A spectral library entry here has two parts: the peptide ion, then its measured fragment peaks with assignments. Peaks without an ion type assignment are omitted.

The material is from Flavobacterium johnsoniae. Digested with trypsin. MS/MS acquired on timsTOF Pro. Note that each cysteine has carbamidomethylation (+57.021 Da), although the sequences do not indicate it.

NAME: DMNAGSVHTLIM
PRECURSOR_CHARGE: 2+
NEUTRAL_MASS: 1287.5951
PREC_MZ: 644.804
| m/z | Abundance | annotation |
| --- | --- | --- |
| 243.109 | 12 | internal NAG |
| 361.118 | 31 | b3 |
| 432.157 | 11 | b4 |
| 448.191 | 11 | b9-H2O++ |
| 561.764 | 12 | b11-NH3++ |
| 587.289 | 15 | y11++ |
| 614.333 | 19 | y5 |
| 795.317 | 17 | b8-NH3 |
| 800.433 | 16 | y7 |
| 812.335 | 31 | b8 |
| 857.462 | 82 | y8 |
| 895.377 | 23 | b9-H2O |
| 913.381 | 18 | b9 |
| 928.500 | 97 | y9 |
| 998.470 | 22 | a10 |
| 1026.463 | 100 | b10 |
| 1042.539 | 37 | y10 |
| 1139.560 | 24 | b11 |
//
How sure: confident, 99%

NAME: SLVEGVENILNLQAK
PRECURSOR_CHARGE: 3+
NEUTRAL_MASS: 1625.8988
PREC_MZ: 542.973
| m/z | Abundance | annotation |
| --- | --- | --- |
| 343.712 | 3 | y6++ |
| 346.206 | 6 | y3 |
| 429.226 | 8 | b4 |
| 459.289 | 10 | y4 |
| 556.314 | 8 | y5-NH3 |
| 573.337 | 47 | y5 |
| 585.325 | 13 | b6 |
| 669.394 | 5 | y6-NH3 |
| 686.421 | 100 | y6 |
| 696.357 | 13 | b7-H2O |
| 714.356 | 24 | b7 |
| 799.509 | 14 | y7 |
| 800.416 | 6 | a8 |
| 810.410 | 5 | b8-H2O |
| 828.408 | 17 | b8 |
| 913.543 | 10 | y8 |
| 941.486 | 7 | b9 |
| 1024.588 | 4 | y9-H2O |
//
How sure: confident, 99%